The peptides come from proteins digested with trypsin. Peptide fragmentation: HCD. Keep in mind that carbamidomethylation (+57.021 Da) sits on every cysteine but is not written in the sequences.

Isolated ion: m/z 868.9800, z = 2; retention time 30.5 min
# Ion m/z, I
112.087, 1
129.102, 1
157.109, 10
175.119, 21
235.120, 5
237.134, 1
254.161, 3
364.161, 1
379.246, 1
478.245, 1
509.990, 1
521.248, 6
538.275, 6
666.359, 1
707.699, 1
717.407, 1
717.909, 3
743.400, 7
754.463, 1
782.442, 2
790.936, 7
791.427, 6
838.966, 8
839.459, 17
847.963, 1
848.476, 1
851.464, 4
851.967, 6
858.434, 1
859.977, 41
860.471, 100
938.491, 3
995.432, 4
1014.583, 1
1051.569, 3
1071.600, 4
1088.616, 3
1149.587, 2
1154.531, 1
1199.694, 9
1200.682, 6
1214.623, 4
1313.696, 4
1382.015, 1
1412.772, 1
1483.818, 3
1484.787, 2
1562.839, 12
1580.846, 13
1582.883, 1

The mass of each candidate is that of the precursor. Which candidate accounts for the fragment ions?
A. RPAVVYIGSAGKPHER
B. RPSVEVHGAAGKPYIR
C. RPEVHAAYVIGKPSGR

The answer is A. Count the b and y ions that match: 17 for A, 6 for B and 6 for C.

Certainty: 99%
Explained peaks: {"112.09": "imm R-NH3", "157.11": "y1-H2O", "175.12": "y1", "235.12": "int(PH)", "237.13": "b2-NH3", "254.16": "b2", "364.16": "int(PHE)", "521.25": "y4-NH3", "538.28": "y4", "666.36": "y5", "717.41": "b14^2+", "782.44": "b7-NH3", "790.94": "y15^2+", "859.98": "p-H2O^2+", "860.47": "p-NH3^2+", "938.49": "y9", "1014.58": "b10", "1051.57": "y10", "1071.60": "b11", "1199.69": "b12", "1214.62": "y11", "1313.70": "y12", "1412.77": "y13", "1483.82": "y14", "1562.84": "b15", "1580.85": "y15"}